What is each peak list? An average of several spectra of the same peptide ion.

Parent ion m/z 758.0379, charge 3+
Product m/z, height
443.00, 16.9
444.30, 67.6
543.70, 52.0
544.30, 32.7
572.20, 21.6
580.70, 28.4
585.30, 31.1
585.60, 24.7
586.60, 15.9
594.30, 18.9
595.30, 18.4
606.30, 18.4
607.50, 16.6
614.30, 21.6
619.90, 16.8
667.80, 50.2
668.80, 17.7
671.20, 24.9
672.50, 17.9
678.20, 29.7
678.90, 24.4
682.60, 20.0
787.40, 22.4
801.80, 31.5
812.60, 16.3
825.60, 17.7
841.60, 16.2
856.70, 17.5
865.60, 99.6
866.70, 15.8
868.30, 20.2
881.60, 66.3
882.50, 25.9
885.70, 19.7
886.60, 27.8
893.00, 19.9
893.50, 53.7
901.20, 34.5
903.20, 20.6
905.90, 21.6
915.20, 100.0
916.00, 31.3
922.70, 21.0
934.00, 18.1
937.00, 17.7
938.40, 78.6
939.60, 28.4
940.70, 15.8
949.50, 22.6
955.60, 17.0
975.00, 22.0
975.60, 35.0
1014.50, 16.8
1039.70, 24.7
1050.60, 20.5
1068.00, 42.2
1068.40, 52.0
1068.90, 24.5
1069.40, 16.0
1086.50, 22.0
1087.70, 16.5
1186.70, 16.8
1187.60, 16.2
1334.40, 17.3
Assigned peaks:
444.30: y4
881.60: y8
938.40: y9 +G
1186.70: y11 +TF
975.00: y17²⁺
1039.70: y18²⁺ +E
1068.40: y19²⁺ +G
443.00: b7²⁺
1086.50: b9 +SD
667.80: b11²⁺ +TF
801.80: b14²⁺ +GPI
865.60: b15²⁺ +Q
915.20: b16²⁺ +V
543.70: y10²⁺ or b9²⁺
594.30: b10²⁺ or y11²⁺
882.50: y8+i
939.60: y9+i
1087.70: b9+i
Interpretation: HGEFRQESDTFGPIQVPAEK (near certain)
Calculated mass: 2271.0920 Da
Share of listed intensity explained: 43%
Bonds covered: 10 of 19
From protein: Fumarate hydratase, mitochondrial (fum1, O94552)
Residues: 55-74
Protein's organism: Schizosaccharomyces pombe
Order not shown by the fragments: F4-E7, S8-D9, T10-F11, P13-I14, P17-K20

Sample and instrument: The sample was obtained from Schizosaccharomyces pombe. The method of fragmentation was CID. Fragment tolerance: 0.5 m/z.